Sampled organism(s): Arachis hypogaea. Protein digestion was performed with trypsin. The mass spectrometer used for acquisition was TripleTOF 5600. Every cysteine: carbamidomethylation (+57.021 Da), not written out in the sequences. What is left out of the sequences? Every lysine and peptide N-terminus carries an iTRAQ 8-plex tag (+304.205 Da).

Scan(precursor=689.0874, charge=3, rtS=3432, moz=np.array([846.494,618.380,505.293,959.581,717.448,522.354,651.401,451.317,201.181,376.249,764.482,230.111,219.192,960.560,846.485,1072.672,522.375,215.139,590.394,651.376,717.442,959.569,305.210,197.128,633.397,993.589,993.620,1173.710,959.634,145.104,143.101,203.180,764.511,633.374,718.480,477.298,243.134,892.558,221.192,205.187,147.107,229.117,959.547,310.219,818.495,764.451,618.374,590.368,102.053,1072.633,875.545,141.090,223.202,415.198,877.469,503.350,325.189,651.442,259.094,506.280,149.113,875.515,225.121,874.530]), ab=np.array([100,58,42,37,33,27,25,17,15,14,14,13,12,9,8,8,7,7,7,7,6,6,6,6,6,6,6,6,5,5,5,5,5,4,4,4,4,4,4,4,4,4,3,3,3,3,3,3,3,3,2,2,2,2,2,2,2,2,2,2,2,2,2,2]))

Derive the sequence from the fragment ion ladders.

The 3+ precursor at m/z 689.0874 corresponds to a neutral mass of 2064.240 Da.

y series, C-terminal residue first, counted from water plus a proton (19.018):
y1 451.317: +432.299 = K(+304.21)
y2 522.354: +71.037 = A
y3 651.401: +129.047 = E
y4 764.482: +113.081 = L/I
y6 993.589: +229.107 = a gap that could be Q + T
How far from the last y ion to MH+? 1071.66 = a gap, not read here

b series, read from the N-terminus, starting from a proton (1.007):
b1 376.249: +375.242 = A with the terminal +304.21
b2 505.293: +129.044 = E
b3 618.374: +113.081 = L/I
b4 717.442: +99.068 = V
b5 846.485: +129.043 = E
b6 959.569: +113.084 = L/I
b8 1173.710: +214.141 = a gap that could be L/I + T

Joining the ladders at b 959.569 and y 993.589: 113.10 = L/I
Joining the ladders at b 1173.710 and y 993.589: 101.04 = T
Joining the ladders at b 1173.710 and y 764.482: 128.06 = Q

The peptide comes out as AEIVELITQLEAK, calculated mass 2064.229 Da. The mass differences alone cannot distinguish L from I.

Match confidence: confident
Fragment matches: 505.293 (b2), 522.354 (y2), 651.401 (y3), 451.317 (y1), 376.249 (b1), 764.482 (y4), 846.485 (b5), 717.442 (b4), 959.569 (b6), 305.210 (cleaved tag), 633.397 (y3-H2O), 993.589 (y6), 1173.710 (b8), 477.298 (a2), 818.495 (a5), 618.374 (b3), 875.515 (y5-NH3), 874.530 (y5-H2O)